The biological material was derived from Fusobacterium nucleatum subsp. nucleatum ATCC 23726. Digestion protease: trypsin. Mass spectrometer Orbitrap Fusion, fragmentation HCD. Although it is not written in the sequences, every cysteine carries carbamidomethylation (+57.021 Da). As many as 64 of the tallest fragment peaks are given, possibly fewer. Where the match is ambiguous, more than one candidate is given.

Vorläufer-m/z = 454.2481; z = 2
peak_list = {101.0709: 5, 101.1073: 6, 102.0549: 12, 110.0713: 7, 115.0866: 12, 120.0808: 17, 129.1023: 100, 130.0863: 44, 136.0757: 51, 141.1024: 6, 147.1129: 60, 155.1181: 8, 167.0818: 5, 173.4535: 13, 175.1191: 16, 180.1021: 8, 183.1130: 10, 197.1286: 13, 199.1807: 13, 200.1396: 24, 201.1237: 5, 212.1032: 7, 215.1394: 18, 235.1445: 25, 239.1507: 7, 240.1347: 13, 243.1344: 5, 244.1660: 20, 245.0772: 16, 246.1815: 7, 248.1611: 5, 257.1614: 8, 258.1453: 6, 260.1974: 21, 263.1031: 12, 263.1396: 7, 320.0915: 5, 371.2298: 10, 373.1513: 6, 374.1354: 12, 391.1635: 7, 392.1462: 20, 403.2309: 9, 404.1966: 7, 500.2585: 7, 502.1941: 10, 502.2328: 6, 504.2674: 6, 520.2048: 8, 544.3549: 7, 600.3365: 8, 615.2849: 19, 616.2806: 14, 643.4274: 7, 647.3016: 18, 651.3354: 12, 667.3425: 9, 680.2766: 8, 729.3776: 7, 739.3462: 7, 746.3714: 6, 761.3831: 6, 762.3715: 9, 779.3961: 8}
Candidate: KQFDEIK (secure)
Formula: C41H66N10O13
Calculated mass: 906.4811 Da
Share of listed intensity explained: 46%
Bonds covered: 5 of 6
Protein: Tetratricopeptide repeat protein (HMPREF0397_0477, D5RB92)
Protein positions: 797-803
Organism: Fusobacterium nucleatum
Order not shown by the fragments: D4-E5
Ions assigned: 101.0709 imm. Q, 101.1073 a1, 102.0549 imm. E, 120.0808 imm. F, 129.1023 y1-H2O, 130.0863 y1-NH3, 147.1129 y1, 239.1507 b2-H2O, 240.1347 b2-NH3, 257.1614 b2, 260.1974 y2, 371.2298 y3-H2O, 374.1354 FDE-H2O internal, 391.1635 QFD internal, 392.1462 FDE internal, 502.2328 b4-NH3, 504.2674 y4, 520.2048 QFDE internal, 651.3354 y5, 761.3831 b6, 762.3715 y6-NH3, 779.3961 y6